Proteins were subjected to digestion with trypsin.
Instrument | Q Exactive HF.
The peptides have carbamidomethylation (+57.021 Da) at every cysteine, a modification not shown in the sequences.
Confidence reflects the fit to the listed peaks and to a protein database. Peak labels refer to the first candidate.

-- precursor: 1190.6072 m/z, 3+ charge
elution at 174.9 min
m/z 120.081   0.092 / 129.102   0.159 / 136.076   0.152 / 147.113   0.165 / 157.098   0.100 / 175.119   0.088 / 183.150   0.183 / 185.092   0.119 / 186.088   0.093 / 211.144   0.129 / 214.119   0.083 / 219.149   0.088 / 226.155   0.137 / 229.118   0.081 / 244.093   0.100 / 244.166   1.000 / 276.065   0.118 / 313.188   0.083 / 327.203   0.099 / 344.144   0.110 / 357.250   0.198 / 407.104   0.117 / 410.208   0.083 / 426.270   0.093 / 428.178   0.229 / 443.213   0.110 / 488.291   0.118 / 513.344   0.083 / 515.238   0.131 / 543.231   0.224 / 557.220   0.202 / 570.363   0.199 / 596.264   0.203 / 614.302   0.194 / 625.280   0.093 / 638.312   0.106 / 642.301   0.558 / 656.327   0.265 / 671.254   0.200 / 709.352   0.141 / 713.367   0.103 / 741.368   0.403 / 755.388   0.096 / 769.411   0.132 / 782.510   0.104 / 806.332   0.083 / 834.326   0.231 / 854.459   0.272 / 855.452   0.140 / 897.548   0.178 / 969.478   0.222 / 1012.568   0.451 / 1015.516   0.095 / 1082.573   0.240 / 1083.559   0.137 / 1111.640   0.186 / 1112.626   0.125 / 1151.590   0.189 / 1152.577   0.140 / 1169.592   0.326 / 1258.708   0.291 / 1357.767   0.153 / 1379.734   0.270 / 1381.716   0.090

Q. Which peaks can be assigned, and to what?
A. Imm-F = 120.081, y1-H2O+ = 129.102, Imm-Y = 136.076, y1+ = 147.113, int. VG = 157.098, int. PL-CO = 183.150, int. SP = 185.092, b2+ = 186.088, int. PL = 211.144, int. VGG = 214.119, y2-H2O+ = 226.155, int. ID = 229.118, int. EN = 244.093, y2+ = 244.166, int. VGGV = 313.188, int. IVGG = 327.203, int. N[Deamidated]DI = 344.144, y3+ = 357.250, int. YVF = 410.208, int. PSGGE = 428.178, int. VN[Deamidated]DI = 443.213, y5+ = 513.344, a5+ = 515.238, b5+ = 543.231, int. PSGGEE = 557.220, y6+ = 570.363, a6+ = 614.302, b6-NH3+ = 625.280, b6+ = 642.301, b7+ = 741.368, y8+ = 782.510, b8+ = 854.459, y9+ = 897.548, b9+ = 969.478, y10+ = 1012.568, b10+ = 1082.573, y11+ = 1111.640, b11-H2O+ = 1151.590, b11+ = 1169.592, y12+ = 1258.708, y13+ = 1357.767, b13+ = 1379.734

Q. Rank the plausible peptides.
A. GQYGHVVIDLSPLPSGGEENYVFVN[Deamidated]DIVGGVIPK, probability 99%

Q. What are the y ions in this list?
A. y1, y2, y3, y5, y6, y8, y9, y10, y11, y12 and y13.

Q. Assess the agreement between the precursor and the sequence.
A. Error in ppm: -2.6 (calculated m/z 1190.6103).

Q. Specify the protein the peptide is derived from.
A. Elongation factor G (fusA, B4EYV7, Proteus mirabilis), residues 513 to 546.

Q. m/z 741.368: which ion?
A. m/z 741.368 is b7+: the first 7 residues (GQYGHVV), charge 1+.